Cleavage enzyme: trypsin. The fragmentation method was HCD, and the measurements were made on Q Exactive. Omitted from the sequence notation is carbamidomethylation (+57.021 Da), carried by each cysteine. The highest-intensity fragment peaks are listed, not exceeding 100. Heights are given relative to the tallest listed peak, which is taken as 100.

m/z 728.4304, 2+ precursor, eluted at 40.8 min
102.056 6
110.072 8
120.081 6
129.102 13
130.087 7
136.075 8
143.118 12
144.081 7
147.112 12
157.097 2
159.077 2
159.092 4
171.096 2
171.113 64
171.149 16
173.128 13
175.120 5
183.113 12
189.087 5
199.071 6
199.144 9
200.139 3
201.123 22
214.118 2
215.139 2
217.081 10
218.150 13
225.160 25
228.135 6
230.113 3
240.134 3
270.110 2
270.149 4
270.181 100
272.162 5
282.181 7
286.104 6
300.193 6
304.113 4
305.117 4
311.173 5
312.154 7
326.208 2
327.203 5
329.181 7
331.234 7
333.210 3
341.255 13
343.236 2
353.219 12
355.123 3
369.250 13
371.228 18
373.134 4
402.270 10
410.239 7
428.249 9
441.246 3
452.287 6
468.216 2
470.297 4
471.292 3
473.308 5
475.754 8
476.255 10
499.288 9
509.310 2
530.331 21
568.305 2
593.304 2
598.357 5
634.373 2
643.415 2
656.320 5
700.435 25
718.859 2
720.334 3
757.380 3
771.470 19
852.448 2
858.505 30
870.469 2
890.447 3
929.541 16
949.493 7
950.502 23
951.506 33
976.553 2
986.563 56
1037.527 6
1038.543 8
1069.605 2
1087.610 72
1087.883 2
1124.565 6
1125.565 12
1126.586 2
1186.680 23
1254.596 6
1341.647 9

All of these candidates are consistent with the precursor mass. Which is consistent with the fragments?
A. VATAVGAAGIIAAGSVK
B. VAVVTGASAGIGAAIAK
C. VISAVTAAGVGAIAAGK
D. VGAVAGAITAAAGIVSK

B, sequence VAVVTGASAGIGAAIAK. Matching the b and y ions to the spectrum gives 5 for A, 19 for B, 6 for C and 5 for D.

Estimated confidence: almost certain
Interpreted peaks:
  129.10 y1-H2O
  130.09 y1-NH3
  143.12 a2
  147.11 y1
  159.08 int TG
  171.11 b2
  171.15 int VV-CO
  199.14 int VV
  200.14 y2-H2O
  201.12 y2-NH3
  218.15 y2
  228.14 int GIG
  230.11 int TGA
  270.18 b3
  282.18 int VVT-H2O
  300.19 int VVT
  327.20 int AAIA
  329.18 int VTGA
  331.23 y3
  341.26 a4
  369.25 b4
  371.23 int AVVT
  402.27 y4
  452.29 b5-H2O
  470.30 b5
  473.31 y5
  509.31 b6-H2O
  530.33 y6
  598.36 b7
  634.37 y15-H2O++
  643.42 y7
  700.44 y8
  771.47 y9
  858.51 y10
  929.54 y11
  986.56 y12
  1069.61 y13-H2O
  1087.61 y13
  1186.68 y14